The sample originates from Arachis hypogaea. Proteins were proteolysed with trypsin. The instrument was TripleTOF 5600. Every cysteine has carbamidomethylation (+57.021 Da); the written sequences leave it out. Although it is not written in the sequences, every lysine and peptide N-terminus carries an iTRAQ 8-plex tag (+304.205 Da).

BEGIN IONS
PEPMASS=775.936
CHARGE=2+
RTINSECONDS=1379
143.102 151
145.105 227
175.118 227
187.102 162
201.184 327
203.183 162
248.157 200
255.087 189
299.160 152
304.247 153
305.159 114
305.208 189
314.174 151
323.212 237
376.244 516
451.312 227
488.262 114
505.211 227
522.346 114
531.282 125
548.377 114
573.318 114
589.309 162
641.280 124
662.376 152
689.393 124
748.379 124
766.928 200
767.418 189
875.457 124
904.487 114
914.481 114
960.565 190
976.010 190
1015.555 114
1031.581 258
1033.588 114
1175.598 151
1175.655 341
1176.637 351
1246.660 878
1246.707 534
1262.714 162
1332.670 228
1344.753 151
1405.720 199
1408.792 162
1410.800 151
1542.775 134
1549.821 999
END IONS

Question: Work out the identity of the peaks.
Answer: 175.118 [y(1)]; 689.393 [y(6)]; 960.565 [y(9)]; 1031.581 [y(10)]; 1175.655 [y(12)]; 376.244 [b(1)]; 662.376 [b(5)]; 1262.714 [b(11)]; 573.318 [b(4)-H2O]; 766.928 [prec-H2O^2+]; 767.418 [prec-NH3^2+]

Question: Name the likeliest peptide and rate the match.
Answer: AGSAASLSTLVNR
Confidence: 99%
Competing matches: none

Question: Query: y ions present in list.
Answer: y1, y6, y9, y10 and y12.

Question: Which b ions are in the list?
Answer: b1, b5 and b11.